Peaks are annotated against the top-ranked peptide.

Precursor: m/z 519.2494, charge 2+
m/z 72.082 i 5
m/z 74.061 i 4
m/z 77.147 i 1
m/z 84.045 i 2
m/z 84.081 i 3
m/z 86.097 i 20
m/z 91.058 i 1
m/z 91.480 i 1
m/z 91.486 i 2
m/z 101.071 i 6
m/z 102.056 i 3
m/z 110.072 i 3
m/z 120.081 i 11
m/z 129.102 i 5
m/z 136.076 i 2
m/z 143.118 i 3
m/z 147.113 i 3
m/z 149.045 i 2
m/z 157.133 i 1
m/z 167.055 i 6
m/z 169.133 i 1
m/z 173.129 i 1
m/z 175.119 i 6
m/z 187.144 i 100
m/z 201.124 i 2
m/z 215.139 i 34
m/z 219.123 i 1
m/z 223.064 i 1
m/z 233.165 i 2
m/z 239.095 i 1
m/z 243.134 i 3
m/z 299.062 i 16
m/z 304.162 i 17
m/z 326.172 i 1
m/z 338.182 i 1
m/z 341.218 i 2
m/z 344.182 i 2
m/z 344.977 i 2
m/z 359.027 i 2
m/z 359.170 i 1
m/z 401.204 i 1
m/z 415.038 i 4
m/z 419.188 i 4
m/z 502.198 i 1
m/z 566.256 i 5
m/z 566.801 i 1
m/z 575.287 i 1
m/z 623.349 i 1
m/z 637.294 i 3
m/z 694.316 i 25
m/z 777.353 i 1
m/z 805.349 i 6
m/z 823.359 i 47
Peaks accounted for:
| m/z | ion |
|---|---|
| 175.119 | y1 |
| 304.162 | y2 |
| 419.188 | y3 |
| 566.256 | y4 |
| 637.294 | y5 |
| 694.316 | y6 |
| 823.359 | y7 |
| 215.139 | b2 |
| 344.182 | b3 |
| 401.204 | b4 |
| 805.349 | y7-H2O |
| 326.172 | b3-H2O |
| 74.061 | a1 |
| 187.144 | a2 |
| 243.134 | internal LE |
| 84.045 | imm(E-H2O) |
| 86.097 | imm(L/I) |
| 102.056 | imm(E) |
| 120.081 | imm(F) |
Interpretation: TLEGAFDER
How sure: 99%
Mods: none; Calculated monoisotopic mass: 1036.4825 Da; Precursor mass error: +1.6 ppm; Matched intensity: 78%; Cleavages seen: 7 of 8; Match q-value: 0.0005; Precursor neutral mass: 1036.484 Da; Residues the ladder does not order: T1-L2

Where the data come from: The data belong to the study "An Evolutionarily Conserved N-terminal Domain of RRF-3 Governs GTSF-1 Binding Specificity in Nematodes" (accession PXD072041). Organisms in this study: Caenorhabditis briggsae and Pristionchus pacificus. Recorded for this sample: material: whole animals (gravid adults); genotype: wild type; treatment: IgG control (rabbit IgG); time: adult; extract: immunoprecipitation. Cleavage enzyme: trypsin. Mass spectrometer Q Exactive Plus, fragmentation HCD.